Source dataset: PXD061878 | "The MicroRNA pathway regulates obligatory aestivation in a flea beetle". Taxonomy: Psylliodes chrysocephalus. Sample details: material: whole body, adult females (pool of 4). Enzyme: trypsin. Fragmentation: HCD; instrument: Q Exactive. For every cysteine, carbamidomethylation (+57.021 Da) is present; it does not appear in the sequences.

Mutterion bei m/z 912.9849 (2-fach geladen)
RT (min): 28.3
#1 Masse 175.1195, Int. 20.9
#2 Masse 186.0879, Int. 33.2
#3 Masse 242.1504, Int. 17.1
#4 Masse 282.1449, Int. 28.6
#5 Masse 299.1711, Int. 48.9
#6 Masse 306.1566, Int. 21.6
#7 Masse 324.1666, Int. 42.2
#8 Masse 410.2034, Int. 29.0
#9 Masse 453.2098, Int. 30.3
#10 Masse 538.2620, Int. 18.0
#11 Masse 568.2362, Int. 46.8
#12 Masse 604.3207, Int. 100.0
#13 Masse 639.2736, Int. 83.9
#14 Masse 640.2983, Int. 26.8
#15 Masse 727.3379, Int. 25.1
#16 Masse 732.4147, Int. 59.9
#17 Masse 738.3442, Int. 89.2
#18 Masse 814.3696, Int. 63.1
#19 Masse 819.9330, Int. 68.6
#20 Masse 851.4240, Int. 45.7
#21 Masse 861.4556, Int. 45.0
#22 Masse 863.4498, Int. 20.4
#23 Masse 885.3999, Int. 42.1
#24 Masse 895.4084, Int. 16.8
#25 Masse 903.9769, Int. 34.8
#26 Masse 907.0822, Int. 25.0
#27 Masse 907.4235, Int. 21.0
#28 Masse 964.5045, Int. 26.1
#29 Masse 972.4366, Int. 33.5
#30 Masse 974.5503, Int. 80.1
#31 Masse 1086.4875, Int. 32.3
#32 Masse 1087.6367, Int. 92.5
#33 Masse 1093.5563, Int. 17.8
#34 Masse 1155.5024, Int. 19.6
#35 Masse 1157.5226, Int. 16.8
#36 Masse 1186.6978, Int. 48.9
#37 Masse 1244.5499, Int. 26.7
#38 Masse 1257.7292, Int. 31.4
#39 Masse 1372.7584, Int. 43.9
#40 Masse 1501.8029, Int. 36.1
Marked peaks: 175.1195 [y_1] | 306.1566 [b_3-H2O] | 324.1666 [b_3] | 453.2098 [b_4] | 568.2362 [b_5] | 604.3207 [y_5] | 639.2736 [b_6] | 732.4147 [y_6] | 738.3442 [b_7] | 819.9330 [y_14^2+] | 851.4240 [b_8] | 861.4556 [y_7] | 863.4498 [y_15^2+] | 903.9769 [p-H2O^2+] | 964.5045 [b_9] | 974.5503 [y_8] | 1087.6367 [y_9] | 1093.5563 [b_10] | 1186.6978 [y_10] | 1257.7292 [y_11] | 1372.7584 [y_12] | 1501.8029 [y_13]
Proposed sequence: VSHEDAVILEKPQFGR, probability 0.99
Molecular formula: C81H129N23O25; Calculated monoisotopic mass: 1823.9530 Da; Bonds covered: 12 of 15; Source protein: Titin (PSYICH_LOCUS13344, A0A9P0D1M7); Residues: 1927-1942; Protein's organism: Psylliodes chrysocephalus; Measured neutral mass: 1823.955 Da; Order not fixed by the main ion series: P12-G15
Probable second peptide in the scan: QGLQQSFQTHSSYSANSASSSSGSFR, charge 3, m/z 912.75; its peaks: 186.0879 [b_2] | 299.1711 [b_3] | 727.3379 [y_7] | 814.3696 [y_8] | 972.4366 [y_10] | 1086.4875 [y_11] | 1157.5226 [y_12] | 1244.5499 [y_13]